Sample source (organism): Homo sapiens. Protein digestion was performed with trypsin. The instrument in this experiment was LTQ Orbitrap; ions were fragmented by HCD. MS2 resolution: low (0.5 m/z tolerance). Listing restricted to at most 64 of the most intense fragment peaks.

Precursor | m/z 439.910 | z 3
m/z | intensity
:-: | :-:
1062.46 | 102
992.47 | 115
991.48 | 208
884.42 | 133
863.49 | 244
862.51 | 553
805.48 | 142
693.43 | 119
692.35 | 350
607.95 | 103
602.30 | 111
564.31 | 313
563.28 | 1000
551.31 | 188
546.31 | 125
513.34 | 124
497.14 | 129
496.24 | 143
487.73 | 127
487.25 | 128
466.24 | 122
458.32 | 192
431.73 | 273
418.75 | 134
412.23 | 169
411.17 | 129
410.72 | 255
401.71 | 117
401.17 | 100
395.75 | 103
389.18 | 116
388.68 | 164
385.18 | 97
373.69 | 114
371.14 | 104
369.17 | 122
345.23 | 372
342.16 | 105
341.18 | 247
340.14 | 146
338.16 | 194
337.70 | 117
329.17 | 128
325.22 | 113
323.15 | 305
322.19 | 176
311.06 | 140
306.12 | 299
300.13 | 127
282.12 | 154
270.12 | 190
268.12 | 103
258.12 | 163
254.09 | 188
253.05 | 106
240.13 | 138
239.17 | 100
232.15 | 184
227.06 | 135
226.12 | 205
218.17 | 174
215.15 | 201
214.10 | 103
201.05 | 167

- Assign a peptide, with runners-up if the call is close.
  LAAAEGLEPKYR
Confidence: 99%

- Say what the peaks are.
  y2+ 338.16, y7++ 431.73, y3+ 466.24, y8++ 496.24, b6+ 513.34, y4-NH3+ 546.31, y4+ 563.28, y4+ 13C 564.31, y5+ 692.35, y5+ 13C 693.43, y6+ 805.48, y7+ 862.51, y7+ 13C 863.49, y8+ 991.48, y8+ 13C 992.47, y9+ 1062.46

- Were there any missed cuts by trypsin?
  Number missed: 1, directly after K10.

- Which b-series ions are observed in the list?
  b6.